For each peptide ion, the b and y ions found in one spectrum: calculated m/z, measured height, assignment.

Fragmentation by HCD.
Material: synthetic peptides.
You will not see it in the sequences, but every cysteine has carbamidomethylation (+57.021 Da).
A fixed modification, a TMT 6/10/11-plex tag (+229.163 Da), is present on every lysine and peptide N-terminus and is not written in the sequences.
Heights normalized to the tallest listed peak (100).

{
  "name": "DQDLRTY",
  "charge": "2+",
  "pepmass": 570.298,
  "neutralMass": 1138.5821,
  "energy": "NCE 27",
  "ions": {"182.081": [2, "y1+"], "283.129": [4, "y2+"], "345.197": [8, "b1+"], "429.238": [12, "b5++"], "473.256": [1, "b2+"], "479.761": [5, "b6++"], "552.314": [94, "y4+"], "588.283": [100, "b3+"], "701.367": [2, "b4+"], "795.400": [4, "y6+"]}
}

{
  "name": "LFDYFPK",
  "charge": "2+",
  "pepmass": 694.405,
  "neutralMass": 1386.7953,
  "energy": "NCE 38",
  "ions": {"343.254": [33, "b1+"], "376.276": [35, "y1+"], "473.328": [100, "y2+"], "490.323": [10, "b2+"], "605.350": [59, "b3+"], "620.397": [16, "y3+"], "768.413": [24, "b4+"], "783.460": [17, "y4+"], "898.487": [7, "y5+"], "915.481": [20, "b5+"], "1045.556": [9, "y6+"]}
}

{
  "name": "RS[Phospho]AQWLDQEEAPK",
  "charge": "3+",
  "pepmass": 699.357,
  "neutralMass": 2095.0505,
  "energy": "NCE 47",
  "ions": {"193.639": [11, "b1++"], "237.168": [12, "y2++"], "277.138": [14, "b2++"], "312.657": [3, "b3++"], "337.208": [4, "y4++"], "376.276": [59, "y1+"], "376.686": [23, "b4++"], "386.271": [13, "b1+"], "469.726": [5, "b5++"], "473.328": [100, "y2+"], "544.366": [13, "y3+"], "583.781": [6, "b7++"], "624.307": [1, "b3+"], "673.408": [6, "y4+"], "752.365": [2, "b4+"], "802.451": [2, "y5+"], "930.509": [2, "y6+"]}
}

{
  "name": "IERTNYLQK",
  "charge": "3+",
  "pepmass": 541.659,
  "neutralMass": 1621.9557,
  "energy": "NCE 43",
  "ions": {"252.671": [2, "y2++"], "314.703": [15, "b3++"], "343.254": [39, "b1+"], "376.276": [100, "y1+"], "422.248": [19, "b5++"], "472.297": [37, "b2+"], "503.780": [15, "b6++"], "504.334": [92, "y2+"], "560.322": [8, "b7++"], "576.340": [9, "y7++"], "617.418": [42, "y3+"], "624.351": [11, "b8++"], "628.398": [4, "b3+"], "640.862": [3, "y8++"], "729.446": [3, "b4+"], "780.482": [13, "y4+"], "843.489": [5, "b5+"], "894.525": [5, "y5+"], "995.572": [6, "y6+"], "1006.552": [5, "b6+"], "1119.636": [2, "b7+"], "1247.695": [3, "b8+"]}
}